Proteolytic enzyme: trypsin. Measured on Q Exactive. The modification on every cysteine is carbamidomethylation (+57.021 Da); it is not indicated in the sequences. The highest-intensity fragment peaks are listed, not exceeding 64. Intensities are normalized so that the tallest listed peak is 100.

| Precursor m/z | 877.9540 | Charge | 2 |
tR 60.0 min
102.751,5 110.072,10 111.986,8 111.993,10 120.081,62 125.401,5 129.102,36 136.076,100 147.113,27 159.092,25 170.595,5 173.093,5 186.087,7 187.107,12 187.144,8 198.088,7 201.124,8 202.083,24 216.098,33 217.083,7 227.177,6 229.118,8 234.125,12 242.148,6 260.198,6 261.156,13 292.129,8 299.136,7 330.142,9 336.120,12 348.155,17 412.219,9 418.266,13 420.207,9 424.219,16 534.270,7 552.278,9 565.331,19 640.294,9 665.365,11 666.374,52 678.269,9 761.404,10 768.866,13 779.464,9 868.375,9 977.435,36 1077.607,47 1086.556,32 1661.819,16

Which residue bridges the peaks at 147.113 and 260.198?
The difference is 113.085, which corresponds to leucine or isoleucine (L/I), residue mass 113.084.

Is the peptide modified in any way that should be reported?
No modifications to list.

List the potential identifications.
{"YGDENVGQIITFGTLK": "almost certain"}

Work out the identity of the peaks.
120.081 [imm F]; 129.102 [y1-H2O]; 136.076 [imm Y]; 147.113 [y1]; 260.198 [y2]; 336.120 [b3]; 418.266 [y4]; 565.331 [y5]; 666.374 [y6]; 678.269 [b6]; 779.464 [y7]